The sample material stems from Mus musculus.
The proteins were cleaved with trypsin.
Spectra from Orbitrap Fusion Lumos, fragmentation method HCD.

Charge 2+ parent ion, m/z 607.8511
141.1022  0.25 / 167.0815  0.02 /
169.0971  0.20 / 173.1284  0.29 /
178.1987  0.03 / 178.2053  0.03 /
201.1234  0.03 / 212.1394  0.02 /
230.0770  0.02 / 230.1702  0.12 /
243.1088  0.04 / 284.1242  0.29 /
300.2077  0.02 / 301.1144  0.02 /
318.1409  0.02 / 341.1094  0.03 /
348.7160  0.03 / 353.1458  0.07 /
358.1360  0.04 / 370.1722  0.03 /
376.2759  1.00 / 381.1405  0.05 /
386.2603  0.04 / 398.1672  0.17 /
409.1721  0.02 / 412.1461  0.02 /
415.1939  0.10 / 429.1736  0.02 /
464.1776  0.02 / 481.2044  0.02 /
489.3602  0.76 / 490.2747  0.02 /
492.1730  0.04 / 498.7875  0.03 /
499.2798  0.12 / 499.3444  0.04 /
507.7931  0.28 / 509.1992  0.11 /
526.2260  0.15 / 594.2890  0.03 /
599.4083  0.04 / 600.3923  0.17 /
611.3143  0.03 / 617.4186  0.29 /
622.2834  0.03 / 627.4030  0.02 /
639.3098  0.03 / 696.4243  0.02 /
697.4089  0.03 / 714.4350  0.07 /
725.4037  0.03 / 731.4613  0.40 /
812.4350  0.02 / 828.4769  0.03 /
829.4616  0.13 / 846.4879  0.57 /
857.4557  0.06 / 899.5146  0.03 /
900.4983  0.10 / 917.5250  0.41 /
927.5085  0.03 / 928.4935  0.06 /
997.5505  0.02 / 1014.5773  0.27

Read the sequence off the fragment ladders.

The precursor sits at m/z 607.8511 with charge 2+, so the neutral mass is 1213.688 Da.

The y series is read from the C-terminus and starts from water plus a proton (19.018):
y1 376.2759: +357.2581 = K(+229.16)
y2 489.3602: +113.0843 = L/I
y3 617.4186: +128.0584 = Q
y4 731.4613: +114.0427 = N
y5 846.4879: +115.0266 = D
y6 917.5250: +71.0371 = A
y7 1014.5773: +97.0523 = P
Delta mass, final y ion to intact peptide (MH+): 200.12 = tentatively L/I + S, or T + V, order unknown

Sequence with mass gaps: (200.12 Da)PADNQLK[+229.1629]. L is written for L/I.

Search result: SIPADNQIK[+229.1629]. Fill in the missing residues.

The gap of 200.12 is SI, calculated 200.116.
Calculated mass 1213.687 Da; observed 1213.688 Da.

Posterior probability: 99%
Peak identities:
internal PA-CO: 141.1022
internal PA: 169.0971
a2: 173.1284
b2: 201.1234
internal DN: 230.0770
whole tag: 230.1702
internal NQ: 243.1088
internal PAD: 284.1242
internal ADN: 301.1144
internal DNQ: 358.1360
y1: 376.2759
internal PADN: 398.1672
internal ADNQ: 429.1736
y2: 489.3602
y7-H2O++: 498.7875
y7-NH3++: 499.2798
y7++: 507.7931
internal PADNQ: 526.2260
y3-H2O: 599.4083
y3-NH3: 600.3923
y3: 617.4186
internal PADNQI: 639.3098
y4-NH3: 714.4350
y4: 731.4613
y5-H2O: 828.4769
y5-NH3: 829.4616
y5: 846.4879
y6-H2O: 899.5146
y6-NH3: 900.4983
y6: 917.5250
y7-NH3: 997.5505
y7: 1014.5773